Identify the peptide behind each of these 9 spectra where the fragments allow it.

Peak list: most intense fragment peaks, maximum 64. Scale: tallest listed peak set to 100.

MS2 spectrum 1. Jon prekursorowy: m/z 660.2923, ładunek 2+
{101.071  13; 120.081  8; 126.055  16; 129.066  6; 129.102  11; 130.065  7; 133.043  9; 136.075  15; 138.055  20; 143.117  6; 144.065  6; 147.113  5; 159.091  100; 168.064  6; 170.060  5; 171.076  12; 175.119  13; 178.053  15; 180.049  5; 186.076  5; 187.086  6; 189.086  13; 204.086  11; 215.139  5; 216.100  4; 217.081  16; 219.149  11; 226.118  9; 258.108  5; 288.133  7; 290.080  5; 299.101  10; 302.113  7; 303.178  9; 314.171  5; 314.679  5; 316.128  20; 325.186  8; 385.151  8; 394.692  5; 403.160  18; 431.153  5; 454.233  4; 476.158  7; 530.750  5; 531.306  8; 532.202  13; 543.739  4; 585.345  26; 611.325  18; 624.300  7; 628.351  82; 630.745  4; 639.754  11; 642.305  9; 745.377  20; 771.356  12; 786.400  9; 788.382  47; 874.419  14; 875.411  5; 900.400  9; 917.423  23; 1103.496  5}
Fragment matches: 175.119 = y1; 303.178 = y2; 628.351 = y5; 314.679 = y5++; 788.382 = y6; 394.692 = y6++; 917.423 = y7; 1103.496 = y8; 217.081 = b2; 403.160 = b3; 532.202 = b4; 611.325 = y5-NH3; 771.356 = y6-NH3; 900.400 = y7-NH3; 543.739 = y8-NH3++; 385.151 = b3-H2O; 189.086 = a2; 288.133 = internal WE-CO; 290.080 = internal EC[Carbamidomethyl]; 302.113 = internal DW; 316.128 = internal WE; 431.153 = internal DWE; 476.158 = internal WEC[Carbamidomethyl]; 101.071 = immonium Q; 133.043 = immonium C(cam); 159.091 = immonium W
Hits: {"TDWEC[Carbamidomethyl]PGK[Carbamyl]QR": 0.90}
Chemical formula: C54H82N18O19S

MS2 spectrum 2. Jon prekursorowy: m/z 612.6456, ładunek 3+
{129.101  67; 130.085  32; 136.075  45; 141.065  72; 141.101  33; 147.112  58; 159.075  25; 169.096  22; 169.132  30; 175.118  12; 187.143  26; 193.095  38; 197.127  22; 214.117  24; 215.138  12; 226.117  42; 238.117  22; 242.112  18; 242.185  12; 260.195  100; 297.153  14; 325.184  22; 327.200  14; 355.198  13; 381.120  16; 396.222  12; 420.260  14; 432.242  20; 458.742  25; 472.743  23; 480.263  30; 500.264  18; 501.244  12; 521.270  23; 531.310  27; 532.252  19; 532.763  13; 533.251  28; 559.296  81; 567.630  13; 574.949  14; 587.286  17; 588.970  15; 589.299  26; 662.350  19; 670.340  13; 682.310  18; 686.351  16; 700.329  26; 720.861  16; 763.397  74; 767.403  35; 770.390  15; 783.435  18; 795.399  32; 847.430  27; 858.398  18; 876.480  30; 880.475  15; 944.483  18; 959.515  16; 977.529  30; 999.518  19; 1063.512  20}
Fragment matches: 147.112 = y1; 1063.512 = y9; 532.252 = y9++; 720.861 = y12++; 770.390 = y13++; 169.096 = b2; 297.153 = b3; 396.222 = b4; 559.296 = b5; 129.101 = y1-H2O; 130.085 = y1-NH3; 141.101 = a2; 325.184 = internal PQV; 420.260 = internal PPPK; 589.299 = internal PQVYT; 136.075 = immonium Y
Hits: {"APQVYTIPPPKEQMAK with a potassium ion in place of a proton (+37.956 Da); the site is not settled": 0.40}

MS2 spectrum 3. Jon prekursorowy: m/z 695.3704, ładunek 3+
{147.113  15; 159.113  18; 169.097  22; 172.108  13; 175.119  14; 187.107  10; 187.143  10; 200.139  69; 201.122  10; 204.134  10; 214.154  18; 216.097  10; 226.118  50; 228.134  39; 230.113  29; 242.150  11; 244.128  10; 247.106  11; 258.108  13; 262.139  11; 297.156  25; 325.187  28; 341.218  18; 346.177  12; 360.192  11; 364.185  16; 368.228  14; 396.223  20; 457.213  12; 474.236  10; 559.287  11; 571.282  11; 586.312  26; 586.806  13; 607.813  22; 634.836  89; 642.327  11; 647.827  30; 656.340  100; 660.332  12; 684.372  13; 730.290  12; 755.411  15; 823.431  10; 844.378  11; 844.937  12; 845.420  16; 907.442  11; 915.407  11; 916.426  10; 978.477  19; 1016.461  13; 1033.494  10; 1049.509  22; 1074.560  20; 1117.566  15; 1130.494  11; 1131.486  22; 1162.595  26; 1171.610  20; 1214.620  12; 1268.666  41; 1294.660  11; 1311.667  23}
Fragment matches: 147.113 = y1; 262.139 = y2; 1117.566 = y9; 1214.620 = y10; 607.813 = y10++; 1311.667 = y11; 656.340 = y11++; 844.937 = y14++; 169.097 = b2; 297.156 = b3; 396.223 = b4; 559.287 = b5; 660.332 = b6; 244.128 = y2-H2O; 647.827 = y11-NH3++; 642.327 = b6-H2O; 755.411 = b7-H2O; 368.228 = a4; 325.187 = internal PQV; 346.177 = internal VYT-H2O; 364.185 = internal VYT
Hits: {"APQVYTIPPPKEQMAK[Carbamyl]DK": 0.40, "APQVYTIPPPK[Carbamyl]EQMAKDK": 0.40}
The site of the modification is ambiguous.

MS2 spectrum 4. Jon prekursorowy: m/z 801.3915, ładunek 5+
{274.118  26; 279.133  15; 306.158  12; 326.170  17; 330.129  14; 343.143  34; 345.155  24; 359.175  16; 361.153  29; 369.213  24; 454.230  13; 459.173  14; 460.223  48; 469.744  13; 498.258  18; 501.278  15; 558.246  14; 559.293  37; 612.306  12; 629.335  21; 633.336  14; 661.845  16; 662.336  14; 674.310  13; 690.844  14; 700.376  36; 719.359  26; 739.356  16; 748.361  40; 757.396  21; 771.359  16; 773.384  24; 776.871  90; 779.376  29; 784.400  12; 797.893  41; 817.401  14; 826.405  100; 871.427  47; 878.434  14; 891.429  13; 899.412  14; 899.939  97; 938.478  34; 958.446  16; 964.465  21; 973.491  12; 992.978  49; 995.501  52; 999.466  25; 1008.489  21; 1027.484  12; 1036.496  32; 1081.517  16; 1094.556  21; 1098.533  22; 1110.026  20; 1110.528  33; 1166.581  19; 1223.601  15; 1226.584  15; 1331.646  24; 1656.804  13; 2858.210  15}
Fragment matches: 501.278 = y4; 629.335 = y5; 700.376 = y6; 995.501 = y8; 498.258 = y8++; 1094.556 = y9; 1223.601 = y10; 612.306 = y10++; 661.845 = y11++; 719.359 = y12++; 776.871 = y13++; 826.405 = y14++; 899.939 = y15++; 992.978 = y16++; 1036.496 = y17++; 1110.026 = y18++; 891.429 = y22+++; 361.153 = b3; 460.223 = b4; 559.293 = b5; 773.384 = b7; 973.491 = b9; 1331.646 = b12; 779.376 = b14++; 1656.804 = b15; 784.400 = y7-NH3; 817.401 = y14-H2O++; 1027.484 = y17-H2O++; 343.143 = b3-H2O; 274.118 = internal SW; 326.170 = internal PEV; 330.129 = internal VDD; 359.175 = internal C[Carbamidomethyl]VV; 454.230 = internal PEVQ; 459.173 = internal DDVE; 1110.528 = y18++ M+1
Hits: {"VTC[Carbamidomethyl]VVVDISKDDPEVQFSWFVDDVEVH[Carbamidomethyl]TAQTQPR": 0.65}

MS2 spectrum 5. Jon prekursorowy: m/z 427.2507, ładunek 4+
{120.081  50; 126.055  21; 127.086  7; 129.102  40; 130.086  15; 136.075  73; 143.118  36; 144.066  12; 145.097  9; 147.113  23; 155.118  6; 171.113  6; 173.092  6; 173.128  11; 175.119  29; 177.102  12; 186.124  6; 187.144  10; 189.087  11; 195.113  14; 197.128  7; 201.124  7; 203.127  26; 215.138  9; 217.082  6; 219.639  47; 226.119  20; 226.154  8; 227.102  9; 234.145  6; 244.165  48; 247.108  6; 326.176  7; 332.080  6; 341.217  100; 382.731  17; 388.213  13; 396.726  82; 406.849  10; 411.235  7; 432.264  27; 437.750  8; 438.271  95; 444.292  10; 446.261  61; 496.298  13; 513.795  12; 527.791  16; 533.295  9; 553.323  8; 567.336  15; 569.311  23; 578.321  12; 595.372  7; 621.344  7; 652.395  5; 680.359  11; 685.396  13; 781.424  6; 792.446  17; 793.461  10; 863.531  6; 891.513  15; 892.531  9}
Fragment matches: 147.113 = y1; 244.165 = y2; 341.217 = y3; 171.113 = y3++; 438.271 = y4; 219.639 = y4++; 652.395 = y6; 496.298 = b4; 567.336 = b5; 792.446 = b7; 396.726 = b7++; 891.513 = b8; 446.261 = b8++; 527.791 = b9++; 578.321 = b10++; 129.102 = y1-H2O; 130.086 = y1-NH3; 226.154 = y2-H2O; 388.213 = b7-NH3++; 437.750 = b8-NH3++; 569.311 = b10-H2O++; 187.144 = internal TI-CO; 195.113 = internal PP; 197.128 = internal TI-H2O; 215.138 = internal TI; 226.119 = internal PQ; 136.075 = immonium Y
Hits: {"[Carbamidomethyl]-GRPKAPQVYTIPPPK": 0.70}

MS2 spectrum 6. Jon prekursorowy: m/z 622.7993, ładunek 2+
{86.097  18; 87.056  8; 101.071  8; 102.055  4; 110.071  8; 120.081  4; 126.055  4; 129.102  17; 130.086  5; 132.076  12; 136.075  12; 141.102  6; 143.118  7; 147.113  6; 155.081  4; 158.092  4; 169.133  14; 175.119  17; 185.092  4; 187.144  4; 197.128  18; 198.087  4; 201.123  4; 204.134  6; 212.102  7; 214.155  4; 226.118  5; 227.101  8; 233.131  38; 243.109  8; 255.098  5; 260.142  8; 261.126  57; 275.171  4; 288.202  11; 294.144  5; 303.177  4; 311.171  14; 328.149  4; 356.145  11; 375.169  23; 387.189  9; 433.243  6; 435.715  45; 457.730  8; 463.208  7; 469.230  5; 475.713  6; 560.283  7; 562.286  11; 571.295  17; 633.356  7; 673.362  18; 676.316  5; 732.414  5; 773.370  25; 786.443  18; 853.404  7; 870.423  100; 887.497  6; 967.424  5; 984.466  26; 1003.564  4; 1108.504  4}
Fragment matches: 175.119 = y1; 303.177 = y2; 463.208 = y3; 676.316 = y5; 773.370 = y6; 387.189 = y6++; 870.423 = y7; 435.715 = y7++; 984.466 = y8; 261.126 = b2; 375.169 = b3; 158.092 = y1-NH3; 853.404 = y7-NH3; 197.128 = b2-CH4SO; 311.171 = b3-CH4SO; 233.131 = a2; 212.102 = internal NP; 86.097 = immonium L/I; 87.056 = immonium N; 101.071 = immonium Q
Hits: {"M[Oxidation]LNPPNVC[Carbamidomethyl]QR": 0.99}
Chemical formula: C50H85N17O16S2

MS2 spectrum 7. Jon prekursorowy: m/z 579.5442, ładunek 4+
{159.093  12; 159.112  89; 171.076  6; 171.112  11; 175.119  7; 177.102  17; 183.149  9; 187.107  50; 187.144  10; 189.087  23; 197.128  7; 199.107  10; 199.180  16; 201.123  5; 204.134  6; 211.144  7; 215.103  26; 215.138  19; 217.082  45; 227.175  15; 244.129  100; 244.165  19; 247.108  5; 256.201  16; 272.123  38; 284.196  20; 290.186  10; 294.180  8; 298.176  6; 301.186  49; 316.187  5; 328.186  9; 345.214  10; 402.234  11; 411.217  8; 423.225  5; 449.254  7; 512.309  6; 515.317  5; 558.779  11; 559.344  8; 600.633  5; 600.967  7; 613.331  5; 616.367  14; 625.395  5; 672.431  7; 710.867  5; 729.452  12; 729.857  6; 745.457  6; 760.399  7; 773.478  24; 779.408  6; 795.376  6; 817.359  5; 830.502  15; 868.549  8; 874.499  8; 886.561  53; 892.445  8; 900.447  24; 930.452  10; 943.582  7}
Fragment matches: 294.180 = y2; 423.225 = y3; 779.408 = y6; 729.857 = y11++; 795.376 = y12++; 900.447 = y14++; 600.633 = y14+++; 187.107 = b2; 159.112 = a2; 159.093 = immonium W; 600.967 = y14+++ M+1
Hits: {"SVSELPIMHQDWLNGK[Carbamidomethyl]EFK": 0.25, "SVSELPIMH[Carbamidomethyl]QDWLNGKEFK": 0.05}
The site of the modification is ambiguous.

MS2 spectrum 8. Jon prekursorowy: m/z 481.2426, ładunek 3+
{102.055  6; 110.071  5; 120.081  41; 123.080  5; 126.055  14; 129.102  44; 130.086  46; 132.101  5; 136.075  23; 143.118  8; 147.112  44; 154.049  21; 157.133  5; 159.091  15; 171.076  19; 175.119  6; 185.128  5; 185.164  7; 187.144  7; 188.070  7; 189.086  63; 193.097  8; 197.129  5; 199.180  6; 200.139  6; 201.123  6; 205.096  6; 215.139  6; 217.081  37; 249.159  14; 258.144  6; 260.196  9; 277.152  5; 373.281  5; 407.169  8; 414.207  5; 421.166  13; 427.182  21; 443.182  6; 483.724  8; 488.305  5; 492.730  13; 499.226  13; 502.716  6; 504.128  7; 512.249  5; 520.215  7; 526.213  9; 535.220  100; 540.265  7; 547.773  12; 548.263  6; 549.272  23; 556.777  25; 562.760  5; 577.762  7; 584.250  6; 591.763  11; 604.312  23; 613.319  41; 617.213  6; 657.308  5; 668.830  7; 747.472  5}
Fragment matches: 147.112 = y1; 260.196 = y2; 373.281 = y3; 187.144 = y3++; 488.305 = y4; 556.777 = y10++; 613.319 = y11++; 217.081 = b2; 129.102 = y1-H2O; 130.086 = y1-NH3; 512.249 = y9-H2O++; 547.773 = y10-H2O++; 548.263 = y10-NH3++; 604.312 = y11-H2O++; 668.830 = y12-H2O++; 189.086 = a2; 258.144 = internal AVS; 102.055 = immonium E
Hits: {"SELAVSSELDLLK, carrying a calcium ion in place of two protons (+37.947 Da) at an undetermined site": 0.90}

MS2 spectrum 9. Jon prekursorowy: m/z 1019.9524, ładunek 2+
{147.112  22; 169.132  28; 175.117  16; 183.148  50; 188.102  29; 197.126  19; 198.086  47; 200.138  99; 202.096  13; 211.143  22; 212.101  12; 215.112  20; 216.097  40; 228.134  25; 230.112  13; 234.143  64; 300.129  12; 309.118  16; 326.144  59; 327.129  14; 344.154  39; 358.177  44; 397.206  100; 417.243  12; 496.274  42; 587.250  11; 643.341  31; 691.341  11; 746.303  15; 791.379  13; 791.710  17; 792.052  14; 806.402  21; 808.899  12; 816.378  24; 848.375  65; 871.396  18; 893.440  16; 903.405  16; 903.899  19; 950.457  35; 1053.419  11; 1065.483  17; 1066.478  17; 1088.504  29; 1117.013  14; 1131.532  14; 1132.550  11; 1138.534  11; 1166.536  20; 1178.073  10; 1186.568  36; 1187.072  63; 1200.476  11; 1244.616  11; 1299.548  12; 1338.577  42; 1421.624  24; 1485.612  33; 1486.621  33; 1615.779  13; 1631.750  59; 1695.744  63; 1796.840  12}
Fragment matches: 147.112 = y1; 234.143 = y2; 397.206 = y3; 496.274 = y4; 643.341 = y5; 806.402 = y6; 893.440 = y7; 950.457 = y8; 1065.483 = y9; 1166.536 = y10; 1338.577 = y11; 1485.612 = y12; 1695.744 = y14; 848.375 = y14++; 216.097 = b2; 344.154 = b3; 1631.750 = y14-CH4SO; 816.378 = y14-CH4SO++; 903.405 = y15-H2O++; 903.899 = y15-NH3++; 198.086 = b2-H2O; 326.144 = b3-H2O; 327.129 = b3-NH3; 188.102 = a2; 183.148 = internal PI-CO; 211.143 = internal PI; 212.101 = internal TQ-H2O; 230.112 = internal TQ; 358.177 = internal PIM[Oxidation]; 746.303 = internal PIM[Oxidation]D[Carbamidomethyl]TD; 1066.478 = y9 M+1; 1486.621 = y12 M+1
Hits: {"NTQPIM[Oxidation]D[Carbamidomethyl]TDGSYFVYSK": 0.75}

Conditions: The digest was prepared with trypsin. Spectra from Q Exactive, fragmentation method HCD.